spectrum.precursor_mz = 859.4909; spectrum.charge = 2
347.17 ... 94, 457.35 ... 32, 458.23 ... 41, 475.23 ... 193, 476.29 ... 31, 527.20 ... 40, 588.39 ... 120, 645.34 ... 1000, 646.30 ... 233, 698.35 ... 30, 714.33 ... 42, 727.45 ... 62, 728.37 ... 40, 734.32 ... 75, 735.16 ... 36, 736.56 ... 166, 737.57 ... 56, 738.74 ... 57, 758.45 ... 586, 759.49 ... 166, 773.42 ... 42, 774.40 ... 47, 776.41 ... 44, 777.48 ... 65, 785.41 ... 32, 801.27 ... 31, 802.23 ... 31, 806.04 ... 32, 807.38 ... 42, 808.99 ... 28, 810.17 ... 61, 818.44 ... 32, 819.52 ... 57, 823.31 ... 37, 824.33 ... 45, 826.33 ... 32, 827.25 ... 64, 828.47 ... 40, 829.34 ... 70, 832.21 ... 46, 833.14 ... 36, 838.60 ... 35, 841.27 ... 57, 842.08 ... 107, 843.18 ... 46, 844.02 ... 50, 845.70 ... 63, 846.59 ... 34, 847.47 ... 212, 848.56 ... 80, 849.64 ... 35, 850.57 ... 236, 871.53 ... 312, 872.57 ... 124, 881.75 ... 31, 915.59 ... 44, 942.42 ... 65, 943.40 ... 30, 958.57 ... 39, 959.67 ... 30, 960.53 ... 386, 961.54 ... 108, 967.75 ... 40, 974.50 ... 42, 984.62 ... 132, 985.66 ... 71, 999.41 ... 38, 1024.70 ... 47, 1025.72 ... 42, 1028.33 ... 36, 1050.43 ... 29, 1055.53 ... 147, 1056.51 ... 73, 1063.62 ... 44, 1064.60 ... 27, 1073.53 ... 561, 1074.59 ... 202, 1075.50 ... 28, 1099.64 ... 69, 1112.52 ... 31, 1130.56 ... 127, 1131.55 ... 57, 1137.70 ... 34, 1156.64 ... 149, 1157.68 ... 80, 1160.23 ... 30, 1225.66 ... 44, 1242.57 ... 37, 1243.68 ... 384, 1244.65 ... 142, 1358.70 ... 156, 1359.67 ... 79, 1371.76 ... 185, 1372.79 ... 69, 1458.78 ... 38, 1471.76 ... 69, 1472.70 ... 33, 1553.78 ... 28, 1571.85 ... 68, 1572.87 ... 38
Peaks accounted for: 347.17 = y3 +SLK; 588.39 = y5 +LQ; 645.34 = y6 +G; 758.45 = y7 +L; 871.53 = y8 +L; 984.62 = y9 +L; 1099.64 = y10 +D; 1156.64 = y11 +G; 1243.68 = y12 +S; 1358.70 = y13 +D; 1471.76 = y14 +L; 736.56 = y14(2+); 734.32 = b7; 847.47 = b8 +L; 960.53 = b9 +L; 1073.53 = b10 +L; 1130.56 = b11 +G; 1371.76 = b13 +LQ; 1458.78 = b14 +S; 1571.85 = b15 +L; 829.34 = b8-H2O; 942.42 = b9-H2O; 1055.53 = b10-H2O; 1112.52 = b11-H2O; 1553.78 = b15-H2O; 475.23 = y4 or b4; 850.57 = prec-H2O(2+); 646.30 = y6 iso1; 735.16 = b7 iso1; 759.49 = y7 iso1; 848.56 = b8 iso1; 872.57 = y8 iso1; 943.40 = b9-H2O iso1; 961.54 = b9 iso1; 985.66 = y9 iso1; 1056.51 = b10-H2O iso1; 1074.59 = b10 iso1; 1131.55 = b11 iso1; 1157.68 = y11 iso1; 1244.65 = y12 iso1; 1359.67 = y13 iso1; 1372.79 = b13 iso1; 1472.70 = y14 iso1; 1572.87 = b15 iso1
Best candidate: VFLDSGDLLLGLQSLK (very high)
Mods: none | Intensity explained: 76% | Bonds covered: 13 of 15 | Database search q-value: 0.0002 | Stretches of unproven order: V1-F2, L12-Q13

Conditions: Peptides were produced with trypsin as the protease. Fragmentation: CID. Fragment tolerance: 0.5 m/z.